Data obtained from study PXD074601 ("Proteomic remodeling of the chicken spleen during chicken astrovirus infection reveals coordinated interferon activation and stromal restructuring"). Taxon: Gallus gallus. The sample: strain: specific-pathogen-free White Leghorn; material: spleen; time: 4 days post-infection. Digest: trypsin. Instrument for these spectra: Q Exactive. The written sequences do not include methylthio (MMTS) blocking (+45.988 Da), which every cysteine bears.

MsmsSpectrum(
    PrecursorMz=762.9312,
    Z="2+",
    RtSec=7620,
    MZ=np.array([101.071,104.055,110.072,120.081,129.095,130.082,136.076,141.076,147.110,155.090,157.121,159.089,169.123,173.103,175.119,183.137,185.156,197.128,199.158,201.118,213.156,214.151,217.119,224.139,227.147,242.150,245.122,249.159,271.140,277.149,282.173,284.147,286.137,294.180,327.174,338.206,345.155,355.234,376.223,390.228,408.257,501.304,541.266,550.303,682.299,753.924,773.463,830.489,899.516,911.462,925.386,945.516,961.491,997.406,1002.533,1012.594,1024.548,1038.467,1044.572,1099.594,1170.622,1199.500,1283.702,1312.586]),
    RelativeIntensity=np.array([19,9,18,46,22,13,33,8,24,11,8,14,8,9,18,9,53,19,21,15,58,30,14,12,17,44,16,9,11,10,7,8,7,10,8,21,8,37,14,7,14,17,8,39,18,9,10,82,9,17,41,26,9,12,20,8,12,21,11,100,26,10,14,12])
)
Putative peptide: QLLAPGN(deam)GPGAFLIR
Estimated confidence: 0.99
Elemental formula: C70H113N19O19; Theoretical neutral mass: 1523.8460 Da; Intensity explained: 45%; Bonds covered: 8 of 14; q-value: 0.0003; Neutral mass: 1523.848 Da
Ions assigned: y11 1099.59 | y8 830.49 | imm(F) 120.08 | b2 242.15 | y11^2 550.30 | b3 355.23 | a2 214.15 | y9 945.52 | y12 1170.62 | b3-NH3 338.21 | y10 1002.53 | a1 101.07 | y1 175.12 | b4-H2O 408.26 | y13 1283.70 | b2-H2O 224.14 | y7 773.46 | prec-H2O^2 753.92